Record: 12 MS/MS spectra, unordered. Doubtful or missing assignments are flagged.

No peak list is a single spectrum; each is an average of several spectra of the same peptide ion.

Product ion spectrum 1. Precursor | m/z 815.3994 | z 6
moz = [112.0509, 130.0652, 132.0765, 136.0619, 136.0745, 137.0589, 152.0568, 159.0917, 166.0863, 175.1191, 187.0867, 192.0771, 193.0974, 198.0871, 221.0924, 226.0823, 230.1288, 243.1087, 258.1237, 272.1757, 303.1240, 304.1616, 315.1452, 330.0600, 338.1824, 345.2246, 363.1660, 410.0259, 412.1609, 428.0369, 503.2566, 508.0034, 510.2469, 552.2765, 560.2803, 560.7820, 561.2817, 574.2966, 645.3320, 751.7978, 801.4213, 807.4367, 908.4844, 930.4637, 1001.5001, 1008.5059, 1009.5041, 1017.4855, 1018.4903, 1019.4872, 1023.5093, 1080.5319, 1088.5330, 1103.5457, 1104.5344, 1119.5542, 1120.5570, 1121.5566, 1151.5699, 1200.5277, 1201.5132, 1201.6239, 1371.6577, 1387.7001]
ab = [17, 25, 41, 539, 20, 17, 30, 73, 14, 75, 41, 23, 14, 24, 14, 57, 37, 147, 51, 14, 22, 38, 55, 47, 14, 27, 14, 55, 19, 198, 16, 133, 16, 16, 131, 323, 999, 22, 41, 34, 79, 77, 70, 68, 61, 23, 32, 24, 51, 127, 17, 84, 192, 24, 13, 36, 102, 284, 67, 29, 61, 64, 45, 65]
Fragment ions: 175.1191 -> y1, 338.1824 -> y2, 807.4367 -> y7, 908.4844 -> y8, 1023.5093 -> y9, 1080.5319 -> y10, 1151.5699 -> y11, 1371.6577 -> y13, 503.2566 -> y9-18^2+, 136.0745 -> immonium Y, 159.0917 -> immonium W
Sequence: KLPALGGSGGLIAIDH(+79.97)EGNVALPFNTEGMYRAWGYAGDTPTTGIYR - tentative, 60%; else other - tentative, 40%

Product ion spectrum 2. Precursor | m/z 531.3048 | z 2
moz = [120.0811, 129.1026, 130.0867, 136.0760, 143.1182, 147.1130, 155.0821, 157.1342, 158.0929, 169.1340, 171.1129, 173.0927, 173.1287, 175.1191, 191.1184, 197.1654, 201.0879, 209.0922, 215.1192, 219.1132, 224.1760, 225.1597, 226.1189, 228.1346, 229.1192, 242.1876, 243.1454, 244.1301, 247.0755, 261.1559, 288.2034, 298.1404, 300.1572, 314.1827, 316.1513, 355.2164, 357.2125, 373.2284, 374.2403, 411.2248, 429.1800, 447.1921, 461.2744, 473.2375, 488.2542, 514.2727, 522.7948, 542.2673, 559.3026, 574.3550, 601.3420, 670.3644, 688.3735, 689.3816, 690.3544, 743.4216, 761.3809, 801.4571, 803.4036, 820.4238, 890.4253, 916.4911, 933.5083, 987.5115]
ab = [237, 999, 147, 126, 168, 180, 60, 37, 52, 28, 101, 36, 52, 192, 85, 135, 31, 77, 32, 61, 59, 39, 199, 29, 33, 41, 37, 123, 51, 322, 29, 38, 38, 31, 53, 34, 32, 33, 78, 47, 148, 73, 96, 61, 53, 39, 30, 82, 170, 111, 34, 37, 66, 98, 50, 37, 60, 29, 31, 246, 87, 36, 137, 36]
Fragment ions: 147.1130 -> y1, 261.1559 -> y2, 374.2403 -> y3, 461.2744 -> y4, 574.3550 -> y5, 689.3816 -> y6, 820.4238 -> y7, 933.5083 -> y8, 242.1876 -> b2, 373.2284 -> b3, 488.2542 -> b4, 601.3420 -> b5, 688.3735 -> b6, 801.4571 -> b7, 129.1026 -> y1-18, 130.0867 -> y1-17, 243.1454 -> y2-18, 244.1301 -> y2-17, 357.2125 -> y3-17, 803.4036 -> y7-17, 916.4911 -> y8-17, 224.1760 -> b2-18, 225.1597 -> b2-17, 355.2164 -> b3-18, 670.3644 -> b6-18, 522.7948 -> parent-17^2+, 298.1404 -> int. DLS-18, 316.1513 -> int. DLS, 447.1921 -> int. MDLS, 473.2375 -> int. LMDL
Sequence: KLMDLSINK - firm, 99%

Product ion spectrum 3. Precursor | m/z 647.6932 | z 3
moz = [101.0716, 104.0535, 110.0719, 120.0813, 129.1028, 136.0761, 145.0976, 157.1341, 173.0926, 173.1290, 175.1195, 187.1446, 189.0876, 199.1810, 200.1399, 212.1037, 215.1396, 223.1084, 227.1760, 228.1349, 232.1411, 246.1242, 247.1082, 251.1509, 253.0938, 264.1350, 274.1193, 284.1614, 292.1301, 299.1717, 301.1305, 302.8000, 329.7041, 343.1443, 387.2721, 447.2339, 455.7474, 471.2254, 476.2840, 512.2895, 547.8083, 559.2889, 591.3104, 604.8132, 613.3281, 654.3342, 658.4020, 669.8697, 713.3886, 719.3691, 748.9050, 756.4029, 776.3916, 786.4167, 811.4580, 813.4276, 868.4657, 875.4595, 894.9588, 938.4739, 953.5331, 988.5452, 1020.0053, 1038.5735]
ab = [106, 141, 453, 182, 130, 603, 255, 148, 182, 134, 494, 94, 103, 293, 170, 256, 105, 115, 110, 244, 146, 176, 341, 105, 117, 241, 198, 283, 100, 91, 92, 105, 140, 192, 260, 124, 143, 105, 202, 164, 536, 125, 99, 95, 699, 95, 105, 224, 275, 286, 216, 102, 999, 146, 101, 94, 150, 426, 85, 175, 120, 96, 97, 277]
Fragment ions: 175.1195 -> y1, 476.2840 -> y4, 591.3104 -> y5, 719.3691 -> y7, 776.3916 -> y8, 875.4595 -> y9, 988.5452 -> y10, 227.1760 -> b2, 811.4580 -> b8, 953.5331 -> b10, 748.9050 -> y16-18^2+, 199.1810 -> a2
Sequence: LIEAGLVDAAIVGGADTLSR - good, 90%

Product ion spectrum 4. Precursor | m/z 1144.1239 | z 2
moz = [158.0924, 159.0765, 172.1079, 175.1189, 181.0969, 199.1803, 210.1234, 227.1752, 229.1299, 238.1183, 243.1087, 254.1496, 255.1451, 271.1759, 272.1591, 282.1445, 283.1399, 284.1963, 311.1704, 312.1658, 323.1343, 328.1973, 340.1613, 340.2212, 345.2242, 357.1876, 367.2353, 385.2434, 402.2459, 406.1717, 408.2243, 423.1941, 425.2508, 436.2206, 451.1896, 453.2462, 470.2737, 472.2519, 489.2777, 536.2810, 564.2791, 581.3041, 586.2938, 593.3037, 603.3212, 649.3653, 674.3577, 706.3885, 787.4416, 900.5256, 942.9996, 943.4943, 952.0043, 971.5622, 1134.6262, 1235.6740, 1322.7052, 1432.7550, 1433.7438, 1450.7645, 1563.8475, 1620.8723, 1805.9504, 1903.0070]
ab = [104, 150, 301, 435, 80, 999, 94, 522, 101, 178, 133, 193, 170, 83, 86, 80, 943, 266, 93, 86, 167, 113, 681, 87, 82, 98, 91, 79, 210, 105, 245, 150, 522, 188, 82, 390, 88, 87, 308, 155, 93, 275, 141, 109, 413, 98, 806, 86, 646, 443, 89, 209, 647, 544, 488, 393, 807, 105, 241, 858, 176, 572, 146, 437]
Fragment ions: 175.1189 -> y1, 345.2242 -> y3, 402.2459 -> y4, 489.2777 -> y5, 603.3212 -> y6, 674.3577 -> y7, 787.4416 -> y8, 900.5256 -> y9, 971.5622 -> y10, 1134.6262 -> y11, 1235.6740 -> y12, 1322.7052 -> y13, 1450.7645 -> y14, 1563.8475 -> y15, 1620.8723 -> y16, 1805.9504 -> y18, 1903.0070 -> y19, 952.0043 -> y19^2+, 227.1752 -> b2, 284.1963 -> b3, 385.2434 -> b4, 158.0924 -> y1-17, 271.1759 -> y2-17, 328.1973 -> y3-17, 472.2519 -> y5-17, 586.2938 -> y6-17, 1432.7550 -> y14-18, 1433.7438 -> y14-17, 942.9996 -> y19-18^2+, 943.4943 -> y19-17^2+, 367.2353 -> b4-18, 649.3653 -> b7-18, 706.3885 -> b8-18, 199.1803 -> a2, 159.0765 -> int. GT, 243.1087 -> int. GQG, 254.1496 -> int. IGT-18, 272.1591 -> int. IGT, 283.1399 -> int. PGQ, 340.1613 -> int. PGQG, 423.1941 -> int. STYA, 453.2462 -> int. PGQGI, 581.3041 -> int. PGQGIQ
Sequence: LIGTPGQGIQSTYALLANSGGLR - firm, 99%

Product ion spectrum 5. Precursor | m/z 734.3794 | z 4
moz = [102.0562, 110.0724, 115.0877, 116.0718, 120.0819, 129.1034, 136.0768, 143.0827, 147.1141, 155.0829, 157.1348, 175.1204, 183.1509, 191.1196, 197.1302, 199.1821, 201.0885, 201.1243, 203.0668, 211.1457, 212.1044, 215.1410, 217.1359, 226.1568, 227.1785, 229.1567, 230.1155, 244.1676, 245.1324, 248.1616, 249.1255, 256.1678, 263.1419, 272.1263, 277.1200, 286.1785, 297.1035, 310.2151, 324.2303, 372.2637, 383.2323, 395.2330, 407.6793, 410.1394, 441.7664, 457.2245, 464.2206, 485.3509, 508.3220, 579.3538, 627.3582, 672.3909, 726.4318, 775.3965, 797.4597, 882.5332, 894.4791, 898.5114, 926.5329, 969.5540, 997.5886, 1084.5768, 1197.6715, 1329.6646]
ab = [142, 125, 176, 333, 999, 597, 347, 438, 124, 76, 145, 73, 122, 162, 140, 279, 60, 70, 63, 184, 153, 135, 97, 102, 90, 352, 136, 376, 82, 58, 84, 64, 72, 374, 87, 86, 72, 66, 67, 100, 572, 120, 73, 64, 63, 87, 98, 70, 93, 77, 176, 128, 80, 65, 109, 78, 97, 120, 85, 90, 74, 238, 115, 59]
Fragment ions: 147.1141 -> y1, 244.1676 -> y2, 372.2637 -> y3, 485.3509 -> y4, 894.4791 -> y7, 1329.6646 -> y11, 227.1785 -> b2, 129.1034 -> y1-18, 226.1568 -> y2-18, 199.1821 -> a2, 256.1678 -> int. ALA, 410.1394 -> int. YMD, 102.0562 -> immonium E, 120.0819 -> immonium F, 136.0768 -> immonium Y
Sequence: LIKEVTQN(+0.98)FALAFEGSYQYMDLKPK - good, 90%

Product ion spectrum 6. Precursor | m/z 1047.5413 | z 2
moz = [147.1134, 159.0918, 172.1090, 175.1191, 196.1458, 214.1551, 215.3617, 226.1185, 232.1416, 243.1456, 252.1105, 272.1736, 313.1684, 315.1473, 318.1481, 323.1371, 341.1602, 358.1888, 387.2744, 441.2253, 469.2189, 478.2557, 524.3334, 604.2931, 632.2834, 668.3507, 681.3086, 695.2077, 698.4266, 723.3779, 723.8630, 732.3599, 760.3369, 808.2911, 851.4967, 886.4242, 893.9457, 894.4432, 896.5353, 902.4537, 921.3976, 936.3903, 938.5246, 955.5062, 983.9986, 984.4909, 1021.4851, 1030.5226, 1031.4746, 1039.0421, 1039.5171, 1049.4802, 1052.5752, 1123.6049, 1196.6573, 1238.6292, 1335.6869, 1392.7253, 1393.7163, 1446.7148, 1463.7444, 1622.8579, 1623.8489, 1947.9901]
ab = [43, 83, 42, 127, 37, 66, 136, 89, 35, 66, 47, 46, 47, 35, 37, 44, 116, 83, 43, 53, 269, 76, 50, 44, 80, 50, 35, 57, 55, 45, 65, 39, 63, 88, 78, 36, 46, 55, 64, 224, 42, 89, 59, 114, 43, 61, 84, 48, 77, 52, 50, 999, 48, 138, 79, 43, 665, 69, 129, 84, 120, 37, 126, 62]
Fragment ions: 147.1134 -> y1, 604.2931 -> y11^2+, 1623.8489 -> y15, 1947.9901 -> b18, 984.4909 -> b9-18, 1039.0421 -> parent-17^2+
Sequence: LDNKPGYVN(+0.98)TGFIDAEVLK - tentative, 55%; else LDN(+0.98)KPGYVNTGFIDAEVLK - speculative, 5%; else other - tentative, 40%
The site of the modification is ambiguous.

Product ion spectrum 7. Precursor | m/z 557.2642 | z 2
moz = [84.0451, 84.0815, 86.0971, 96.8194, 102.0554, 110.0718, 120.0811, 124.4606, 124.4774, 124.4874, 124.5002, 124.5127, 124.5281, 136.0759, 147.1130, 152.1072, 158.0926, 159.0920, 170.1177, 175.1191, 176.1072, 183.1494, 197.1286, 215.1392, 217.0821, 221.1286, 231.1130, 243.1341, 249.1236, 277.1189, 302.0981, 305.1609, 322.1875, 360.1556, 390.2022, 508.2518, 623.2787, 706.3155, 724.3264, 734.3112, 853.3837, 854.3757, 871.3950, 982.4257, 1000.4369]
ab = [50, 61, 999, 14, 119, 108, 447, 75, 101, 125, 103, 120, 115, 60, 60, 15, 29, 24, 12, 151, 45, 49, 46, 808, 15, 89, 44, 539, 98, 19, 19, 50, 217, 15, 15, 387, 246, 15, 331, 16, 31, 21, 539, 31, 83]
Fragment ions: 175.1191 -> y1, 322.1875 -> y2, 508.2518 -> y4, 623.2787 -> y5, 724.3264 -> y6, 871.3950 -> y7, 1000.4369 -> y8, 243.1341 -> b2, 390.2022 -> b3, 158.0926 -> y1-17, 305.1609 -> y2-17, 706.3155 -> y6-18, 853.3837 -> y7-18, 854.3757 -> y7-17, 982.4257 -> y8-18, 215.1392 -> a2, 217.0821 -> int. TD, 221.1286 -> int. FT-28, 231.1130 -> int. FT-18, 249.1236 -> int. FT, 277.1189 -> int. EF, 302.0981 -> int. DGE, 84.0451 -> immonium E-18, 86.0971 -> immonium L/I, 102.0554 -> immonium E, 120.0811 -> immonium F
Sequence: LEFTDGEFR - fair, 80%; else LEFTN(+0.98)GEFR - speculative, 10%

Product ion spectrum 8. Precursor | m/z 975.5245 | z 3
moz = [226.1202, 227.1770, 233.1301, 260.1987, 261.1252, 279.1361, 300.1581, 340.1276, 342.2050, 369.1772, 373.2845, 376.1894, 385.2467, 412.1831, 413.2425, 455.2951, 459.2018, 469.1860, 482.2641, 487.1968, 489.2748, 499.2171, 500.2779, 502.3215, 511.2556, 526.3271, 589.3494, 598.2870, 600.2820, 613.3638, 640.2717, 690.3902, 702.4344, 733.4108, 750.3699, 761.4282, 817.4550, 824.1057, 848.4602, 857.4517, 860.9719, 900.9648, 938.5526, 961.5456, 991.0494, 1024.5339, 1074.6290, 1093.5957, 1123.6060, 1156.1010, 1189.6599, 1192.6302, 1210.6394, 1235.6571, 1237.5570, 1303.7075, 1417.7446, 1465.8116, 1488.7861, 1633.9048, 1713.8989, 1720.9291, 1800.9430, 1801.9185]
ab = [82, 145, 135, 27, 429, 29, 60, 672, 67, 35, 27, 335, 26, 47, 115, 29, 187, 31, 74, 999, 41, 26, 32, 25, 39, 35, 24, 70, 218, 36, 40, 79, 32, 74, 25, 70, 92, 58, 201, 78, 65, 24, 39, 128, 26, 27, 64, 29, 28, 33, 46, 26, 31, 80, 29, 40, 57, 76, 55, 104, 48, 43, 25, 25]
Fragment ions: 938.5526 -> y8, 526.3271 -> y9^2+, 1465.8116 -> y13, 733.4108 -> y13^2+, 1633.9048 -> y15, 817.4550 -> y15^2+, 1720.9291 -> y16, 860.9719 -> y16^2+, 991.0494 -> y18^2+, 1235.6571 -> y23^2+, 227.1770 -> b2, 455.2951 -> b4
Sequence: LILDPGMGFFLSPAPETSLHVLSNLQK - good, 90%

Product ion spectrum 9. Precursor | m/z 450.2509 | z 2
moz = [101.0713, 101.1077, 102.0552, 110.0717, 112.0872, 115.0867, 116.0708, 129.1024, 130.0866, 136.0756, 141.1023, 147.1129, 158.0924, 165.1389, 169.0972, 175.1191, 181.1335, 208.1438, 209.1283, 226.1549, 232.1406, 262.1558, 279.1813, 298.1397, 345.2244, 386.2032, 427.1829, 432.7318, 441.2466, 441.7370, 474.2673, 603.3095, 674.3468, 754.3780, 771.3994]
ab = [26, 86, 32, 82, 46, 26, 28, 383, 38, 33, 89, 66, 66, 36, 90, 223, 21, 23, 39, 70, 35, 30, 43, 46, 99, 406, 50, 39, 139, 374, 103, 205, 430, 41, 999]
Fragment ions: 175.1191 -> y1, 232.1406 -> y2, 345.2244 -> y3, 474.2673 -> y4, 603.3095 -> y5, 674.3468 -> y6, 771.3994 -> y7, 386.2032 -> y7^2+, 226.1549 -> b2, 158.0924 -> y1-17, 754.3780 -> y7-17, 208.1438 -> b2-18, 209.1283 -> b2-17, 279.1813 -> b3-18, 101.1077 -> a1, 441.2466 -> parent-18^2+, 441.7370 -> parent-17^2+, 141.1023 -> int. PA-28, 169.0972 -> int. PA, 298.1397 -> int. PAE, 427.1829 -> int. PAEE, 102.0552 -> immonium E, 112.0872 -> immonium R-17
Sequence: KPAEELGR - firm, 99%

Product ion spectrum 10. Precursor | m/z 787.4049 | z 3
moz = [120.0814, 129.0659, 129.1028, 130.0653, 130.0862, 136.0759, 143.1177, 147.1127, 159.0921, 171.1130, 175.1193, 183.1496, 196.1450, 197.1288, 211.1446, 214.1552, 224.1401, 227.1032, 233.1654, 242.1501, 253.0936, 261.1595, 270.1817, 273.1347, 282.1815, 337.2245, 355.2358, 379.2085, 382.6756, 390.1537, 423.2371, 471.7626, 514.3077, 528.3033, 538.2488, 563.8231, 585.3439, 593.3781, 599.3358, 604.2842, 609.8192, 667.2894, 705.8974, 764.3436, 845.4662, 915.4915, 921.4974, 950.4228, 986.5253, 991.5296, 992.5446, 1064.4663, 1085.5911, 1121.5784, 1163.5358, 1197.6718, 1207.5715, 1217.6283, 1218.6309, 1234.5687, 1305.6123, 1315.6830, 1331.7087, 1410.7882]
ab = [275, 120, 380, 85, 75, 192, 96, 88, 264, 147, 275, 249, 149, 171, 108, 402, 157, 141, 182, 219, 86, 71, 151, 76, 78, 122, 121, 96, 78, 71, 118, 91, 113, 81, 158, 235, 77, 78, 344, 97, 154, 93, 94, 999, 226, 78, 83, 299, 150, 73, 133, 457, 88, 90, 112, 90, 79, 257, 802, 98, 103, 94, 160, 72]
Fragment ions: 175.1193 -> y1, 538.2488 -> y4, 667.2894 -> y5, 764.3436 -> y6, 382.6756 -> y6^2+, 950.4228 -> y7, 1064.4663 -> y8, 1163.5358 -> y9, 1234.5687 -> y10, 1305.6123 -> y11, 593.3781 -> b5, 845.4662 -> b7, 423.2371 -> b7^2+, 471.7626 -> b8^2+, 528.3033 -> b9^2+, 563.8231 -> b10^2+, 1197.6718 -> b11, 599.3358 -> b11^2+, 1410.7882 -> b13, 705.8974 -> b13^2+, 242.1501 -> int. AAV, 282.1815 -> int. PIA, 355.2358 -> int. IAAV, 390.1537 -> int. HHD, 159.0921 -> immonium W
Sequence: KITIHHDPIAAVNWPEMTMR - firm, 99%

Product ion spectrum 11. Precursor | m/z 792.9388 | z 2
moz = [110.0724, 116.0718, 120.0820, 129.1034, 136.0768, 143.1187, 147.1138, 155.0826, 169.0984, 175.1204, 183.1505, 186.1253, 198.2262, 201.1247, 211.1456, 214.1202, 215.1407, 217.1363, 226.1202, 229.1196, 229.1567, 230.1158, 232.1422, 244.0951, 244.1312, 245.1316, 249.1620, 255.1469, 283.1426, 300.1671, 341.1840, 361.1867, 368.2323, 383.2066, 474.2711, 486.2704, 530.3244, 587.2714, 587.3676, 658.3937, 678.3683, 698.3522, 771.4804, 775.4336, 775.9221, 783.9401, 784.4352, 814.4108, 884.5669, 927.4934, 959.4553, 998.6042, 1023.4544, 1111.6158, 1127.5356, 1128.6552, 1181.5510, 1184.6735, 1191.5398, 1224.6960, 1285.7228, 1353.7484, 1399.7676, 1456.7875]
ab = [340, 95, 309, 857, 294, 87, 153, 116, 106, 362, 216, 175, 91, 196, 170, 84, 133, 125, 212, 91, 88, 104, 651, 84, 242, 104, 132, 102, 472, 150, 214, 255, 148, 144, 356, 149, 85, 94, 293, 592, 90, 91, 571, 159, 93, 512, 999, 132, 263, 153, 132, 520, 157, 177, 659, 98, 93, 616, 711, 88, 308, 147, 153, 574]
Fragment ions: 175.1204 -> y1, 232.1422 -> y2, 361.1867 -> y3, 474.2711 -> y4, 658.3937 -> y6, 771.4804 -> y7, 884.5669 -> y8, 998.6042 -> y9, 1184.6735 -> y11, 1285.7228 -> y12, 1399.7676 -> y13, 1456.7875 -> y14, 186.1253 -> b2, 300.1671 -> b3, 814.4108 -> b8, 927.4934 -> b9, 1111.6158 -> b11, 1224.6960 -> b12, 1353.7484 -> b13, 169.0984 -> b2-17, 283.1426 -> b3-17, 383.2066 -> b4-18, 783.9401 -> parent-18^2+, 784.4352 -> parent-17^2+, 244.0951 -> int. EN
Sequence: KGNTGENLLALLEGR - firm, 99%

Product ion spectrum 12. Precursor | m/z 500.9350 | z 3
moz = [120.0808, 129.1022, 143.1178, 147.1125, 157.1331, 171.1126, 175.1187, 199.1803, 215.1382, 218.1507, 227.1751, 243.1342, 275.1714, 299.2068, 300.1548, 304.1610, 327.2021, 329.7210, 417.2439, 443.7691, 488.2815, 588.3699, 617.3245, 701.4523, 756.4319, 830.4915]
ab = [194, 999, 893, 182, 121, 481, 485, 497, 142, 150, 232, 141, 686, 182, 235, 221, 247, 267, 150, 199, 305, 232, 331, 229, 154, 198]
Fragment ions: 175.1187 -> y1, 304.1610 -> y2, 417.2439 -> y3, 488.2815 -> y4, 617.3245 -> y5, 171.1126 -> b2, 327.2021 -> b4, 143.1178 -> a2, 299.2068 -> a4, 199.1803 -> int. LL-28, 215.1382 -> int. LE-28, 227.1751 -> int. LL, 243.1342 -> int. LE
Sequence: LGGVLLDSEEALER - firm, 99%

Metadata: Species: Escherichia coli. The experiment used HCD for fragmentation.